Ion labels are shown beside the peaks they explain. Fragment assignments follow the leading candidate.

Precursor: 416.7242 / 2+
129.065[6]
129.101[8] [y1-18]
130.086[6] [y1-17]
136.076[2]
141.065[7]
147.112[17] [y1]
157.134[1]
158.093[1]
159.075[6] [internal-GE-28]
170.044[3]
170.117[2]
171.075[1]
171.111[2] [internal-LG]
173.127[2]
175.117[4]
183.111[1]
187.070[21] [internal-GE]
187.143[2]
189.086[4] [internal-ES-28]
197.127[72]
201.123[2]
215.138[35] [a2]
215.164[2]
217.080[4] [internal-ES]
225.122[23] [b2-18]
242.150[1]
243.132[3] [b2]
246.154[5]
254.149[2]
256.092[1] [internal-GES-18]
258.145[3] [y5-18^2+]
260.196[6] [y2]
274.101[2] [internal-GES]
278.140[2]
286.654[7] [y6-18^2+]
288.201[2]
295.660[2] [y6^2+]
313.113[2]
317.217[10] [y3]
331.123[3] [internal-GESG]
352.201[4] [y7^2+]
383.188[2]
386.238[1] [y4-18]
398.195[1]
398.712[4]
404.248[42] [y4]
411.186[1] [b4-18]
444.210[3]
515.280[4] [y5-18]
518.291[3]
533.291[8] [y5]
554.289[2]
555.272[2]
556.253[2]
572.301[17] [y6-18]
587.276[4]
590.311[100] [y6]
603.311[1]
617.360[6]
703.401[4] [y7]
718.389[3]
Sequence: ELGESGLK
Match confidence: almost certain, 99%
Other candidates: none found
Modified residues: none | Mass error: +0.1 ppm | Backbone bonds with an ion: 7 of 7 | Protein: Polyadenylate-binding protein (pab-2, Q19579) | Species: Caenorhabditis elegans | Order not shown by the fragments: none

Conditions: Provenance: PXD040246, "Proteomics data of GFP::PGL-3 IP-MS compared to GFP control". The sample was prepared from Caenorhabditis elegans. Sample conditions: material: embryos; treatment: heat stress (26 °C); extract: GFP-Trap immunoprecipitation. The enzyme used for digestion was trypsin. Spectra were recorded on Orbitrap Exploris 480 using HCD fragmentation.